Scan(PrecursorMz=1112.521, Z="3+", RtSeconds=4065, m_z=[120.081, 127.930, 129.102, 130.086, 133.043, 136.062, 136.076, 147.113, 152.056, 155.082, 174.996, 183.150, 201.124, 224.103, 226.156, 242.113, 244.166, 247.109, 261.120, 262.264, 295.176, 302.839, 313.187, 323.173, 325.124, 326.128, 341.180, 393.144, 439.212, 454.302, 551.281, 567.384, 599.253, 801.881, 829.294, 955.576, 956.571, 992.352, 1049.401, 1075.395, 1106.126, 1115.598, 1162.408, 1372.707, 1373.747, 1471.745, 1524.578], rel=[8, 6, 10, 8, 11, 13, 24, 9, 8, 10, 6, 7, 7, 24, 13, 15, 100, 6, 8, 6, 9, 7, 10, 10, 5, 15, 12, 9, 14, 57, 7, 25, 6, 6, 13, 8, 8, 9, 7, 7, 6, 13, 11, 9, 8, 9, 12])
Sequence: MGHIC(+57.02)DDYTSLC(+57.02)APGSVVEQC(+57.02)STSILPLPK - high
Mods: carbamidomethylation on C5, carbamidomethylation on C12 and carbamidomethylation on C21; Calculated mass: 3334.5342 Da; Intensity explained: 71%; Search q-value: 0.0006; Precursor neutral mass: 3334.541 Da; Order taken from the database: M1-H3, C5-D7, T9-A13, P14-V18, E19-Q20, S22-I25, P27-L28
Ions assigned:
  129.10 y1-H2O
  130.09 y1-NH3
  133.04 imm C(cam)
  136.08 imm Y
  147.11 y1
  155.08 internal PG
  201.12 internal SL
  224.10 internal PGS-H2O
  226.16 y2-H2O
  242.11 internal PGS
  244.17 y2
  326.13 b3
  341.18 internal PGSV
  439.21 b4
  454.30 y4
  567.38 y5
  829.29 b7
  955.58 y9
  992.35 b8
  1075.40 b9-H2O
  1115.60 y10
  1162.41 b10-H2O
  1372.71 y12
  1524.58 b13

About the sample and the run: Organisms in this study: Lodderomyces parapsilosis and Planoprotostelium fungivorum. The sample: material: amoeba trophozoite cytoplasmic granules; medium: 2 mM phosphate buffer with Candida parapsilosis as food; extract: 2% acetic acid extract of membrane pellet, 10 kDa concentrated. The enzyme used for digestion was trypsin. The instrument used was Q Exactive HF.